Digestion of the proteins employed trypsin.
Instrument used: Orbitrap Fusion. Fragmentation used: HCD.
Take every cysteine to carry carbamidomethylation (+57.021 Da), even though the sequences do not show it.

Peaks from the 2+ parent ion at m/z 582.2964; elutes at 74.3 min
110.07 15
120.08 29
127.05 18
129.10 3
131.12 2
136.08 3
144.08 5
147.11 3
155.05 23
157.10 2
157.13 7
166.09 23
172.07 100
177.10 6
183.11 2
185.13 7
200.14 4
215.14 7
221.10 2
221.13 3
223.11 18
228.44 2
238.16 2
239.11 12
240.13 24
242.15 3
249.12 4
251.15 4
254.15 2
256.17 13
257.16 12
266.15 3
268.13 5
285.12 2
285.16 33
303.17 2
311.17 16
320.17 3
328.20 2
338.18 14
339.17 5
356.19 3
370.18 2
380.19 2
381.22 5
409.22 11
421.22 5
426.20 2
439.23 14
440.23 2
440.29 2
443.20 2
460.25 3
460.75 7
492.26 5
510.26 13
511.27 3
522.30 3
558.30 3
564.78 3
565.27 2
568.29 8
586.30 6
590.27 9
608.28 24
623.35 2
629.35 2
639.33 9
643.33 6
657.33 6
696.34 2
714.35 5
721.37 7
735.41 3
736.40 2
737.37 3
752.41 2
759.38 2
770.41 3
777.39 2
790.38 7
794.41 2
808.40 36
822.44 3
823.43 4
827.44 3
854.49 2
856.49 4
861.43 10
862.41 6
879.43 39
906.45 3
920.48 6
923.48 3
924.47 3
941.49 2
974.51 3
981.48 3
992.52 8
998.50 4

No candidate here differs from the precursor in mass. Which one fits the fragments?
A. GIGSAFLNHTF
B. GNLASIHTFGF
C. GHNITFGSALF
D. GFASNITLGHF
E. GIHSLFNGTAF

B, peptide GNLASIHTFGF.

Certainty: 0.99
Peak assignments:
| m/z | ion |
|---|---|
| 166.09 | y1 |
| 223.11 | y2 |
| 370.18 | y3 |
| 608.28 | y5 |
| 721.37 | y6 |
| 808.40 | y7 |
| 879.43 | y8 |
| 440.23 | y8++ |
| 992.52 | y9 |
| 172.07 | b2 |
| 285.16 | b3 |
| 356.19 | b4 |
| 794.41 | b8 |
| 941.49 | b9 |
| 998.50 | b10 |
| 590.27 | y5-H2O |
| 790.38 | y7-H2O |
| 861.43 | y8-H2O |
| 974.51 | y9-H2O |
| 155.05 | b2-NH3 |
| 268.13 | b3-NH3 |
| 338.18 | b4-H2O |
| 339.17 | b4-NH3 |
| 426.20 | b5-NH3 |
| 777.39 | b8-NH3 |
| 923.48 | b9-H2O |
| 981.48 | b10-NH3 |
| 144.08 | a2 |
| 257.16 | a3 |
| 328.20 | a4 |
| 157.13 | internal-LA-CO |
| 185.13 | internal-LA |
| 221.10 | internal-HT-H2O |
| 221.13 | internal-TF-CO |
| 239.11 | internal-HT |
| 249.12 | internal-TF |
| 251.15 | internal-IH |
| 409.22 | internal-ASIH |
| 439.23 | internal-SIHT |
| 110.07 | immonium H |
| 120.08 | immonium F |